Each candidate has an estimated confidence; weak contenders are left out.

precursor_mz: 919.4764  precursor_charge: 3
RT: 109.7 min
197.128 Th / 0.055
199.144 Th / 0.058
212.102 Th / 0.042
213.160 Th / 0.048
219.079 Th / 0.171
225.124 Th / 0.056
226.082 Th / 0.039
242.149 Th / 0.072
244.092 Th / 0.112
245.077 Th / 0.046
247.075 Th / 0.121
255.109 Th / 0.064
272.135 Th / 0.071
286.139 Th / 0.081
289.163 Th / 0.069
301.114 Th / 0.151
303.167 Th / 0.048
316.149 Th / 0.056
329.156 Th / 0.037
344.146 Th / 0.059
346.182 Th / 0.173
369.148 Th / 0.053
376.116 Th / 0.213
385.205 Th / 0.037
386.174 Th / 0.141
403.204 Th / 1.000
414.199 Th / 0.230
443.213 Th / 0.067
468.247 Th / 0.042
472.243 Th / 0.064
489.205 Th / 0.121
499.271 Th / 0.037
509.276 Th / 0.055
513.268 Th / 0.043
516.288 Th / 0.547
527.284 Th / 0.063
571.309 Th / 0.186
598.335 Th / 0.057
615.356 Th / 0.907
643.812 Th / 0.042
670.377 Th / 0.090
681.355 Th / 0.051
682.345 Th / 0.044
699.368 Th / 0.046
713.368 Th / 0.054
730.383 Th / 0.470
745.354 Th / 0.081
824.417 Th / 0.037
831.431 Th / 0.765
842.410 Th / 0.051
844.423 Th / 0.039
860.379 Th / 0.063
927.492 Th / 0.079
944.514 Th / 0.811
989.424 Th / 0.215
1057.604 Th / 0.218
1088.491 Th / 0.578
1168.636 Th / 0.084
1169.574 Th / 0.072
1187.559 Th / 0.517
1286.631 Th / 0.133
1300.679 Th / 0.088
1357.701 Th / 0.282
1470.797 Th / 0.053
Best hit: DMELQKDEVVVIGDQLLTDVLGGNR [99%]
PTMs: none
Elemental formula: C117H198N32O42S
Share of listed intensity explained: 87%
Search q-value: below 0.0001
Protein: HAD hydrolase, IA, variant 1 family protein (BG04_1578, A0A0B6AGR5)
Residues: 104-128
Order not fixed by the main ion series: D1-M2, Q5-K6, D14-Q15, N24-R25
Fragment ions:
289.163: y2
346.182: y3
403.204: y4
516.288: y5
615.356: y6
730.383: y7
831.431: y8
944.514: y9
1057.604: y10
1300.679: y12
1357.701: y13
1470.797: y14
247.075: b2
376.116: b3
489.205: b4
745.354: b6
860.379: b7
989.424: b8
1088.491: b9
1187.559: b10
1286.631: b11
643.812: b11^2+
272.135: y2-NH3
329.156: y3-NH3
386.174: y4-NH3
598.335: y6-NH3
927.492: y9-NH3
1168.636: y11-NH3
219.079: a2
199.144: int(VV)
213.160: int(VI)
242.149: int(LQ)
244.092: int(DQ)
245.077: int(DE)
286.139: int(IGD)
301.114: int(GDQ)
316.149: int(TDV)
344.146: int(DEV)
385.205: int(VIGD)
414.199: int(IGDQ)
443.213: int(DEVV)

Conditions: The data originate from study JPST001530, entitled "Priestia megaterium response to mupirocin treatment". The material is from Priestia megaterium NBRC 15308 = ATCC 14581. The sample: strain: NBRC 15308 (ATCC 14581). Proteolytic enzyme: trypsin. The peptides were measured on Q Exactive.